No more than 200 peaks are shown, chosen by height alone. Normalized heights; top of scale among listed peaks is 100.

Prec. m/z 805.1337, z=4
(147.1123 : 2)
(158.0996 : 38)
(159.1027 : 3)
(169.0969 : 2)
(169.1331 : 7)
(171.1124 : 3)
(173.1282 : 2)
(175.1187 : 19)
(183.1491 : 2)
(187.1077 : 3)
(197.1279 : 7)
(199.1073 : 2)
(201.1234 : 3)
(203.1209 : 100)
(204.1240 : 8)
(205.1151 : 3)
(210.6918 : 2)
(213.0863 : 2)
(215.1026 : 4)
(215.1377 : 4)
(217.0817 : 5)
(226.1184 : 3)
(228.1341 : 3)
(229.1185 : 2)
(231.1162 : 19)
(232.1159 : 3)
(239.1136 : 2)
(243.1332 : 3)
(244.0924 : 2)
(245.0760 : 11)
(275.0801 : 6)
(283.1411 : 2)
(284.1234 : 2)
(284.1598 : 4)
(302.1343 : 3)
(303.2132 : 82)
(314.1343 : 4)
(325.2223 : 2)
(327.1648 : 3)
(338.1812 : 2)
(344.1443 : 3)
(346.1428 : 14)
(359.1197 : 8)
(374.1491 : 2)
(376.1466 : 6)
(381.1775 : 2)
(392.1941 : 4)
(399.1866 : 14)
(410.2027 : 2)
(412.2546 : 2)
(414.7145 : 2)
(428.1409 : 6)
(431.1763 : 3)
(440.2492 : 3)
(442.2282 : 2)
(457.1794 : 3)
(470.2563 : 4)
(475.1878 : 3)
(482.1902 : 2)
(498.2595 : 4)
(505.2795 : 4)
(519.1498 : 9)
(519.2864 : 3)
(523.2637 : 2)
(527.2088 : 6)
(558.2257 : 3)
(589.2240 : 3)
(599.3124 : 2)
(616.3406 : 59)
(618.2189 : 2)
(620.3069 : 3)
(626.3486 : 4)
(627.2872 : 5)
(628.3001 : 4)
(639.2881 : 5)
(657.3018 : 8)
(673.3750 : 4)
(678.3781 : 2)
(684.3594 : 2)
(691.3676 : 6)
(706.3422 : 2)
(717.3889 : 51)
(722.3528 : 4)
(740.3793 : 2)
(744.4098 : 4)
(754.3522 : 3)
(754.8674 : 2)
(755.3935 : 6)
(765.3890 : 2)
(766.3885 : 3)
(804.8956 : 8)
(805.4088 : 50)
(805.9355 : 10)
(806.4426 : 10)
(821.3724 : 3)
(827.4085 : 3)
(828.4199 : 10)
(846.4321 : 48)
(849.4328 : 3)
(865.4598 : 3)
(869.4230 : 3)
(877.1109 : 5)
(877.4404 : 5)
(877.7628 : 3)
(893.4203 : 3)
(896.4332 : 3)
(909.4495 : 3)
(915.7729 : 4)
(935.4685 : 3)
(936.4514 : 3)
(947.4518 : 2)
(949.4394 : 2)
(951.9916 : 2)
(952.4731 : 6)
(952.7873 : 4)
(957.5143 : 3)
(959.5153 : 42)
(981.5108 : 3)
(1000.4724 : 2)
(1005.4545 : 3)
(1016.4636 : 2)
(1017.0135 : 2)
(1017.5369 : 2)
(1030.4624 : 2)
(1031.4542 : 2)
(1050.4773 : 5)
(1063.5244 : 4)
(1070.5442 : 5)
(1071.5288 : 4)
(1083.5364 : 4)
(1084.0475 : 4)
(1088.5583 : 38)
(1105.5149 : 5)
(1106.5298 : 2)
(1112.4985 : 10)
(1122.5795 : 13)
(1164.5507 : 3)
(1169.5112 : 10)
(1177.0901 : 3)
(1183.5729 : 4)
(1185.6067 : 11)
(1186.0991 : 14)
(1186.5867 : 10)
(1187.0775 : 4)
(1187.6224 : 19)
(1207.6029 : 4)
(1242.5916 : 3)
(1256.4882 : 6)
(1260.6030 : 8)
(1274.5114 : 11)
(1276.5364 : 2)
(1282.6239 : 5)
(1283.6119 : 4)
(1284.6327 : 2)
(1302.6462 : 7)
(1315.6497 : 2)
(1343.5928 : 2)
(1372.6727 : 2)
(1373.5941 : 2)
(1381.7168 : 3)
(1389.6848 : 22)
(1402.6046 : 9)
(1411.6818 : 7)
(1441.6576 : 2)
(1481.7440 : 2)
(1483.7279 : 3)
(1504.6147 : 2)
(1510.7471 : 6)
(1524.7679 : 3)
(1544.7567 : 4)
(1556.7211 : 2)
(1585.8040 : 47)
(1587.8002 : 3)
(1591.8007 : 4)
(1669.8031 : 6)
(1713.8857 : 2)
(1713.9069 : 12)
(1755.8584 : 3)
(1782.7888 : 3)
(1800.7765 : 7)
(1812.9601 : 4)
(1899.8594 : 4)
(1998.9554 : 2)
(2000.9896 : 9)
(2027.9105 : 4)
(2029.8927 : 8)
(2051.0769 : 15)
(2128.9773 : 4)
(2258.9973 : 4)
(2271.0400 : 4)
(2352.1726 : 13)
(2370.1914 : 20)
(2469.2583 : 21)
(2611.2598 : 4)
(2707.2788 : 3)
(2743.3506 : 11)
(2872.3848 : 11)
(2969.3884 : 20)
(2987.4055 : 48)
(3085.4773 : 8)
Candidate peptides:
- MVDENC[Carbamidomethyl]VGFDHTVKPVSDVELETPTDKR [0.99]
Explained intensity: 63%; Residues the ladder does not order: M1-V2, G8-D10, P15-V16, T25-D26
Fragment assignments: 169.0969 int VS-H2O, 169.1331 int PV-CO, 171.1124 int TP-CO, 173.1282 int TV-CO, 175.1187 y1, 187.1077 int VS, 197.1279 int PV, 199.1073 int TP, 201.1234 int TV, 203.1209 a2, 204.1240 a2 M+1, 215.1026 int VD, 215.1377 int EL-CO, 217.0817 int TD, 229.1185 int VE, 231.1162 b2, 239.1136 int HT, 243.1332 int EL, 244.0924 int EN, 245.0760 int DE, 275.0801 int NC[Carbamidomethyl], 284.1234 int VSD-H2O, 284.1598 int PVS, 302.1343 int VSD, 303.2132 y2, 314.1343 int PTD, 325.2223 int VKP, 338.1812 int HTV, 344.1443 int VDE, 346.1428 b3, 359.1197 int DEN, 374.1491 int NC[Carbamidomethyl]V, 399.1866 int PVSD, 412.2546 int KPVS, 414.7145 y7-H2O++, 431.1763 int SDVE, 442.2282 int PTDK, 457.1794 b4-H2O, 475.1878 b4, 519.1498 int DENC[Carbamidomethyl], 519.2864 y4, 589.2240 b5, 599.3124 y5-NH3, 616.3406 y5, 639.2881 b17+++, 684.3594 y18+++, 717.3889 y6, 828.4199 y7-H2O, 846.4321 y7, 877.1109 y23+++, 877.4404 y23+++ M+1, 949.4394 b17-H2O++, 957.5143 y17++, 959.5153 y8, 1017.5369 y18-NH3++, 1070.5442 y9-H2O, 1071.5288 y9-NH3, 1088.5583 y9, 1177.0901 y21-NH3++, 1185.6067 y21++, 1186.0991 y21++ M+1, 1187.6224 y10, 1284.6327 y11-H2O, 1302.6462 y11, 1389.6848 y12, 1504.6147 b13, 1585.8040 y14, 1713.9069 y15, 1812.9601 y16, 2051.0769 y18, 2258.9973 b20, 2352.1726 y21-H2O, 2370.1914 y21, 2469.2583 y22, 2611.2598 y23-H2O, 2743.3506 y24, 2872.3848 y25, 2969.3884 y26-H2O, 2987.4055 y26

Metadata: Organism of origin: Cricetulus griseus. Experimental condition: strain: CHO cells; material: cells; extract: membrane fraction. The proteins had been digested by trypsin. The instrument used was Q Exactive HF. Fragments with a clear isotope pattern were recalculated as singly charged ions.